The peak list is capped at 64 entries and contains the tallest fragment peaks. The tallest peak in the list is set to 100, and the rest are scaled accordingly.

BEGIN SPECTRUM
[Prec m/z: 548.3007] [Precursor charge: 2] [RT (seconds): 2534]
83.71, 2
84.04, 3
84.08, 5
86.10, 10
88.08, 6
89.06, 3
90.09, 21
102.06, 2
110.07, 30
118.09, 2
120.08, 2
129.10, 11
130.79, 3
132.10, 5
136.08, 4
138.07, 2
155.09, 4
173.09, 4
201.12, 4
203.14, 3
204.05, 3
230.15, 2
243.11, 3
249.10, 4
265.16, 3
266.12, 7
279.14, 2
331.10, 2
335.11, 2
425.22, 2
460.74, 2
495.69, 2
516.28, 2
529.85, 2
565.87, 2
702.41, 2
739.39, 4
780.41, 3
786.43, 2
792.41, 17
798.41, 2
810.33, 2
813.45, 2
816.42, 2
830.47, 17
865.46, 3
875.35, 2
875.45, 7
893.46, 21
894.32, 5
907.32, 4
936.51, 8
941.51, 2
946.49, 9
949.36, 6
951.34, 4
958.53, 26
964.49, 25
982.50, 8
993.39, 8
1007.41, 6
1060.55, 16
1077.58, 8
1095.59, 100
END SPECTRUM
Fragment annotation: 132.10 (y1), 203.14 (y2), 702.41 (y6), 830.47 (y7), 958.53 (y8), 266.12 (b2), 792.41 (b6), 893.46 (b7), 964.49 (b8), 813.45 (y7-17), 941.51 (y8-17), 249.10 (b2-17), 875.45 (b7-18), 946.49 (b8-18), 865.46 (a7), 936.51 (a8), 1095.59 (precursor), 84.04 (imm. E-18), 86.10 (imm. L/I), 102.06 (imm. E), 110.07 (imm. H)
Possible sequences:
- HQQRLETAL - 99%
Mods: none | Theoretical neutral mass: 1094.5833 Da | Share of listed intensity explained: 63% | Bonds covered: 6 of 8 | Source protein: Microtubule-actin cross-linking factor 1, isoforms 6/7 (MACF1, O94854)

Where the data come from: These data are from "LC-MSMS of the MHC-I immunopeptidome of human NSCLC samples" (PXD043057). Sample source (organism): Homo sapiens. Conditions of this sample: material: lung tumor tissue; clinical group: non-small cell lung carcinoma; extract: MHC class I immunoprecipitation (W6/32), eluted peptides. No protease was added before measurement. The spectra were recorded on orbitrap.